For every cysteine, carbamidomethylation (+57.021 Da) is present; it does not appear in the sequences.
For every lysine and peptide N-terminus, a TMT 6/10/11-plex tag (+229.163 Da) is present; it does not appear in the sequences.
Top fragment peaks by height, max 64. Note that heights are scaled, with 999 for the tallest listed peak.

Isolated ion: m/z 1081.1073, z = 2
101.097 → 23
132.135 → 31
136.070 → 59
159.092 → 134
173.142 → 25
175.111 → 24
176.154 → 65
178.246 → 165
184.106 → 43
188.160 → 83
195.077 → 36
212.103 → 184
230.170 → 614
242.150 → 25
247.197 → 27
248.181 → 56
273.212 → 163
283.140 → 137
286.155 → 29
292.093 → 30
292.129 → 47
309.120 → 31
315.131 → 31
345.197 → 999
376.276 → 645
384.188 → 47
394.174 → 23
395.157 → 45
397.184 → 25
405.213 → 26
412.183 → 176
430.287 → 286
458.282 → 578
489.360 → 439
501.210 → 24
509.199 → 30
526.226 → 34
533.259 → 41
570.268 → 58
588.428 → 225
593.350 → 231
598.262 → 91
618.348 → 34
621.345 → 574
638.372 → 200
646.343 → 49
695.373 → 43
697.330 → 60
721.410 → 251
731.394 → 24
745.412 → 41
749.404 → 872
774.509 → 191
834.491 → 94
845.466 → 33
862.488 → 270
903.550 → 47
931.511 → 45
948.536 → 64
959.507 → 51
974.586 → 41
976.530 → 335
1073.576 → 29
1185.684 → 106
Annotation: 376.276 is y1; 489.360 is y2; 588.428 is y3; 774.509 is y4; 903.550 is y5; 974.586 is y6; 1185.684 is y8; 593.350 is y8++; 345.197 is b1; 458.282 is b2; 621.345 is b3; 749.404 is b4; 862.488 is b5; 976.530 is b6; 1073.576 is b7; 731.394 is b4-H2O; 845.466 is b5-NH3; 959.507 is b6-NH3; 430.287 is a2; 721.410 is a4; 834.491 is a5; 948.536 is a6; 212.103 is int. NP; 242.150 is int. QL; 283.140 is int. PNA; 286.155 is int. WV; 292.129 is int. YQ; 315.131 is int. NAE; 397.184 is int. NPNA; 405.213 is int. LYQ; 412.183 is int. PNAE; 501.210 is int. NAEW; 598.262 is int. PNAEW; 697.330 is int. PNAEWV; 159.092 is imm. W; 230.170 is intact tag
Top hit: DLYQLNPNAEWVIK 99%
Chemical formula: C95[13C]8H159N21[15N]2O27
Theoretical neutral mass: 2160.1985 Da
Error: +0.7 ppm
Explained intensity: 84%
Backbone bonds with an ion: 13 of 13
Protein: Rho GTPase-activating protein 18 (ARHGAP18, Q8N392)
Residues: 646-659
Species: Homo sapiens

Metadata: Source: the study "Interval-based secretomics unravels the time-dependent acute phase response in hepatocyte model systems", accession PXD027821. Sample: Homo sapiens. Recorded for this sample: material: secretome (cell culture supernatant). The protease used was trypsin. Run on Q Exactive.